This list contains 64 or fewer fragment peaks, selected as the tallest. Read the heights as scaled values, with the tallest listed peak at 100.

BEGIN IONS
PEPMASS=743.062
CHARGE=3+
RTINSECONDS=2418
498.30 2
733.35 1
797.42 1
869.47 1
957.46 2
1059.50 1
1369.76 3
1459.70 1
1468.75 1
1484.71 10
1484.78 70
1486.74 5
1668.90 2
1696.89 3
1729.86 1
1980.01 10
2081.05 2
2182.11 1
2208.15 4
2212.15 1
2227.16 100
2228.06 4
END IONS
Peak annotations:
precursor: 2227.16
b17: 1980.01
b14: 1696.89
b18: 2081.05
a14: 1668.90
b4: 498.30
y15: 1729.86
b7: 869.47
Peptide call: RLIDELQ[+0.9840]LVRDENTPADTK
Posterior probability: 0.65
Next best: another sequence or form (0.35)
Neutral mass: 2226.164 Da

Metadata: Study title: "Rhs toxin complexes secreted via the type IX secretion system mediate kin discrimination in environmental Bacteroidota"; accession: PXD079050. This one is from Chryseobacterium nematophagum. Experimental condition: material: culture supernatant (secreted proteins); time: overnight culture; extract: TCA precipitation. Proteins were subjected to digestion with trypsin. Mass spectrometer used: timsTOF HT.